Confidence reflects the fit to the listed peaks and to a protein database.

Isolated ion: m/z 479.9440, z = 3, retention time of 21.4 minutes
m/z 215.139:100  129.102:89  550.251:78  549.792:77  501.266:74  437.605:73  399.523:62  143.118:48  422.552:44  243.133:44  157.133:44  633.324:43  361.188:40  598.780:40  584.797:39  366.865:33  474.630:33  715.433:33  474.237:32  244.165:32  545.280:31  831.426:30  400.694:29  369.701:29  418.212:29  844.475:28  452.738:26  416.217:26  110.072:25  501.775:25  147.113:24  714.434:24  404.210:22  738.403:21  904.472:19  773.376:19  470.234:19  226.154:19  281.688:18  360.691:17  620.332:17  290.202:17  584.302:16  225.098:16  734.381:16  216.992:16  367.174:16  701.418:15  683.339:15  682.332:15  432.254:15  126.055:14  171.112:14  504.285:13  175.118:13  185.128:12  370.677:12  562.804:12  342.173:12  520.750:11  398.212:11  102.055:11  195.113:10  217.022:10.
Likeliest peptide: KGKPPVPNSTVSAR
ID confidence: 0.90
Other possibilities: none in contention
Modifications: none
Elemental formula: C62H108N20O19
Share of listed intensity explained: 7%
Cleavages seen: 6 of 13
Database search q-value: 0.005
From protein: Treacle protein (Tcof1, O08784)
Location: 714-727
Protein's organism: Mus musculus
Observed mass: 1436.810 Da
What each peak is:
  831.426 y8
  416.217 y8^2+
  620.332 y6
  734.381 y7
  432.254 y4
  175.118 y1
  562.804 y11^2+

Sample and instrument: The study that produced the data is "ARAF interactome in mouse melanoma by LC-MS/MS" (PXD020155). Organism(s): Mus musculus. Recorded for this sample: strain: NRAS-mutated mouse melanoma cells; material: cultured melanoma cells; medium: HAM F-12 with 10% fetal bovine serum; extract: anti-ARAF immunoprecipitation, on-bead tryptic digest. The enzyme used for digestion was trypsin. Mass spectrometer Q Exactive HF-X, fragmentation HCD.